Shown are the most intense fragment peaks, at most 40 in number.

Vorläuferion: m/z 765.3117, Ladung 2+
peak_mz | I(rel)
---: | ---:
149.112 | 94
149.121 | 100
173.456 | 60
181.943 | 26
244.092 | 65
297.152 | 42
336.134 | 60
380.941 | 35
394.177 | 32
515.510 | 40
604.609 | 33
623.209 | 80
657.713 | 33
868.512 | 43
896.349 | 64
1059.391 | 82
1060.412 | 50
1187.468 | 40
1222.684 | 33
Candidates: {"ENVQYSSVN(deam)GDC(cm)R": 0.90}
Mods: deamidation on N9 and carboxymethylation on C12
Calculated mass: 1528.6100 Da
Precursor error: -0.8 ppm
Bonds covered: 6 of 12
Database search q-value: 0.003
Precursor neutral mass: 1528.609 Da
Peaks accounted for: 244.092 -> b2, 336.134 -> y2, 623.209 -> y5, 896.349 -> y8, 1059.391 -> y9, 1187.468 -> y10

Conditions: Taxonomy: Mus musculus. The digest was prepared with trypsin. What were the spectra measured on? Orbitrap Fusion.